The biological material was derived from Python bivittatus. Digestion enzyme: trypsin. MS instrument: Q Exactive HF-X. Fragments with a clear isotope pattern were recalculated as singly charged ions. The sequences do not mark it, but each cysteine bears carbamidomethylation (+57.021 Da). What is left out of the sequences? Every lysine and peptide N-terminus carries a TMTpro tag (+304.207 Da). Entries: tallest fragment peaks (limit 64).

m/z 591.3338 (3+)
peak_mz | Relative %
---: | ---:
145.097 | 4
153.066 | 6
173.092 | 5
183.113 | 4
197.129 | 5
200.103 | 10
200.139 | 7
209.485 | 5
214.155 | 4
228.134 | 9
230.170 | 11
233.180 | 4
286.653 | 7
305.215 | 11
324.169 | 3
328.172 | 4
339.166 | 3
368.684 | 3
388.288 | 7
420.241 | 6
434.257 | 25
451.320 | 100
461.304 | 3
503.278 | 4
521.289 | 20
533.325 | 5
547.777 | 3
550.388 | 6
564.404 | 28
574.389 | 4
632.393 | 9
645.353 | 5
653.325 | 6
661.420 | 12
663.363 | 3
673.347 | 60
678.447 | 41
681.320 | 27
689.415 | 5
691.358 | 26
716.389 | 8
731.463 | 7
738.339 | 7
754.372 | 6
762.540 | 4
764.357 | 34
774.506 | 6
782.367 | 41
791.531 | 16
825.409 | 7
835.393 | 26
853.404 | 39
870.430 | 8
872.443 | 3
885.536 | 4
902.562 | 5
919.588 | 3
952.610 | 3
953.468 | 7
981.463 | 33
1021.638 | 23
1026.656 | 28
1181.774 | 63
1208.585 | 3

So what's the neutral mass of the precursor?
1770.980 Da, the result of (m/z minus 1.00728) times 3.

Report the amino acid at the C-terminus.
K = lysine.

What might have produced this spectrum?
ESCTAQLNIK
Probability correct: 0.99
Could also be: nothing close

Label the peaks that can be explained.
451.32,y1
782.37,b4
678.45,y3
853.40,b5
764.36,b4-H2O
981.46,b6
564.40,y2
681.32,b3
835.39,b5-H2O
434.26,b1
521.29,b2
791.53,y4
661.42,y3-NH3
305.22,tag ion
200.10,internal-AQ
228.13,internal-LN
200.14,internal-LN-CO
953.47,a6
825.41,a5
774.51,y4-NH3
653.33,a3
754.37,a4
173.09,internal-TA
902.56,y5-NH3
503.28,b2-H2O
145.10,internal-TA-CO
1208.59,b8
919.59,y5

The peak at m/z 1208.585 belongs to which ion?
m/z 1208.585 represents b8, namely the first 8 residues (ESCTAQLN), charge 1+.

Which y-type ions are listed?
y1, y2, y3, y4 and y5.

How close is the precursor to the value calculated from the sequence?
The theoretical value, m/z 591.3338, yields a relative error of 0.0 ppm.